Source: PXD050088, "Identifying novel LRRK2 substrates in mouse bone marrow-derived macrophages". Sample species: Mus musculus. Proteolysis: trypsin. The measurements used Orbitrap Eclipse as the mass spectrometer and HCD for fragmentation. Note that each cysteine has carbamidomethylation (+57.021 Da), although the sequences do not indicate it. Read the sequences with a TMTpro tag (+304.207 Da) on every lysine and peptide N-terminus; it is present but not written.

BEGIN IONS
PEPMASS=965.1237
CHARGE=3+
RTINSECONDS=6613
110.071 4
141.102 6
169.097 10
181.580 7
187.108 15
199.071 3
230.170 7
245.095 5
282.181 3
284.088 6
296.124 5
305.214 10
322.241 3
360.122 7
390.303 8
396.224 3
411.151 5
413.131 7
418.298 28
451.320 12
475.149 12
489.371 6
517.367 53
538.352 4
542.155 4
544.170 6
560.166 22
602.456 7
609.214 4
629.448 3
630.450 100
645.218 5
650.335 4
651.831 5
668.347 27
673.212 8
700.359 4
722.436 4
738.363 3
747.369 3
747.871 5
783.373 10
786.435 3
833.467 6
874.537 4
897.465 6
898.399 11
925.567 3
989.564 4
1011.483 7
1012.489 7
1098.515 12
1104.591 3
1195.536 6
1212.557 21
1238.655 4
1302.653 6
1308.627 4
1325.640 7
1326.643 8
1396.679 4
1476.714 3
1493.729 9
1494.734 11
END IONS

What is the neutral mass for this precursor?
2892.349 Da, obtained as 3 × (m/z − 1.00728).

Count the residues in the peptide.
Length: 23 residues.

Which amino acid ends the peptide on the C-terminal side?
A (alanine).

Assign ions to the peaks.
110.071: immonium H | 169.097: y2-H2O | 187.108: y2 | 245.095: internal PM[Oxidation] | 282.181: internal PAL | 305.214: intact tag | 360.122: internal PM[Oxidation]D | 390.303: a1 | 396.224: internal PALN | 418.298: b1 | 475.149: internal PM[Oxidation]DD | 489.371: a2 | 517.367: b2 | 602.456: a3 | 630.450: b3 | 650.335: y6-H2O | 668.347: y6 | 738.363: y14-H2O++ | 747.369: y14++ | 747.871: y14++ isotope | 783.373: y7 | 874.537: b5 | 898.399: y8 | 925.567: b6-CH4SO | 989.564: b6 | 1011.483: y9 | 1012.489: y9 isotope | 1098.515: y10 | 1104.591: b7 | 1195.536: y11-NH3 | 1212.557: y11 | 1302.653: b9-H3PO4 | 1325.640: y12 | 1326.643: y12 isotope | 1396.679: y13 | 1476.714: y14-NH3 | 1493.729: y14 | 1494.734: y14 isotope

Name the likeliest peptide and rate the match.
{"LVLPM[Oxidation]DDS[Phospho]EPALNSLDDTRHSPA": "confident"}